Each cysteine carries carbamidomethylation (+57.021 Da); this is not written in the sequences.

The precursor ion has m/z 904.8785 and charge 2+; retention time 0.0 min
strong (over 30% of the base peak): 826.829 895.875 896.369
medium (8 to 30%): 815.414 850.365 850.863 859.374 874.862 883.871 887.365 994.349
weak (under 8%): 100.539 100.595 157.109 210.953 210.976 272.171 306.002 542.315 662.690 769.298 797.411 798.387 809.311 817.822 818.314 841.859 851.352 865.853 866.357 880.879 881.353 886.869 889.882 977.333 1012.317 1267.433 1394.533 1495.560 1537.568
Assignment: RGSNCGCSDSGENRPR (high, 90%)
Mods: only the fixed ones | Elemental formula: C65H109N29O28S2 | Bonds covered: 6 of 15 | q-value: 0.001 | From protein: Uncharacterized protein (CD630_15810, Q186D6) | Protein's organism: Clostridioides difficile | Neutral mass: 1807.742 Da
Fragment assignments: 157.109 y1-18; 272.171 y2; 542.315 y4; 769.298 b14(2+); 797.411 y7-18; 798.387 y7-17; 809.311 b15-17(2+); 815.414 y7; 817.822 b15(2+); 818.314 y15-17(2+); 826.829 y15(2+); 895.875 parent-18(2+); 896.369 parent-17(2+); 977.333 b9-17; 994.349 b9; 1267.433 b12; 1394.533 y12; 1537.568 b14

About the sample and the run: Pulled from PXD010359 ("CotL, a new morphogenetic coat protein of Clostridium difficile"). The biological material was derived from Clostridioides difficile 630. Sample conditions: strain: 630; material: spores; extract: total spore proteins, urea 8 M. The enzyme used for digestion was trypsin. The fragmentation method was HCD, and the measurements were made on Q Exactive HF.